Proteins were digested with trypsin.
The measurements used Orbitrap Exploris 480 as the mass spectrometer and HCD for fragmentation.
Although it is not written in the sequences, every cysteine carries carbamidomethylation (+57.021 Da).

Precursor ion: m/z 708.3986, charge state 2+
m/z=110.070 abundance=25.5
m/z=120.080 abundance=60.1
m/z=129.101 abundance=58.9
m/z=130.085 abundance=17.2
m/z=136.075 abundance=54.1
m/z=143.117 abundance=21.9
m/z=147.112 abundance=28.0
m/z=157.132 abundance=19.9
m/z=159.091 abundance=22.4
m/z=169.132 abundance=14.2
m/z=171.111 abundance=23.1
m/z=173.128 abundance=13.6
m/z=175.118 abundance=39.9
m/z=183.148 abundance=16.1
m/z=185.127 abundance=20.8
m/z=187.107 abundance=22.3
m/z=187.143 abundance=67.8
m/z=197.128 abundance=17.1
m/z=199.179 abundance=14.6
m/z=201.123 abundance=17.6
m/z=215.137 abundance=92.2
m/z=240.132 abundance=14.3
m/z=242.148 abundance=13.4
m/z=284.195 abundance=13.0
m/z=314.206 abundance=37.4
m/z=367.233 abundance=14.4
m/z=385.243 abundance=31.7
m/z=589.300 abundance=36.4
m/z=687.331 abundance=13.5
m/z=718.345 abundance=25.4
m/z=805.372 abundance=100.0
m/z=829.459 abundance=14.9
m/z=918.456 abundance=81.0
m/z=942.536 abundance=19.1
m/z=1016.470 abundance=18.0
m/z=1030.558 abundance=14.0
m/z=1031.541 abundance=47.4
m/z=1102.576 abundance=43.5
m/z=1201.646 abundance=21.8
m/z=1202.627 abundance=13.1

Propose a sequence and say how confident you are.
TLVALLSEGASGAAR
ID confidence: 99%

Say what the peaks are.
175.118 [y1+], 589.300 [y7+], 718.345 [y8+], 805.372 [y9+], 918.456 [y10+], 1031.541 [y11+], 1102.576 [y12+], 1201.646 [y13+], 215.137 [b2+], 314.206 [b3+], 385.243 [b4+], 197.128 [b2-H2O+], 367.233 [b4-H2O+], 187.143 [a2+], 143.117 [int. VA-CO], 157.132 [int. AL-CO], 171.111 [int. VA], 173.128 [int. LS-CO], 185.127 [int. AL], 201.123 [int. LS], 284.195 [int. LVA]

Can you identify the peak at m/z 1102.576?
The peak at m/z 1102.576 is assigned to y12+, which represents the last 12 residues (ALLSEGASGAAR), charge 1+.

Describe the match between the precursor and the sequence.
The calculated m/z comes out at 708.3963, for an error of +3.3 ppm.

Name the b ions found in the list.
b2, b3 and b4.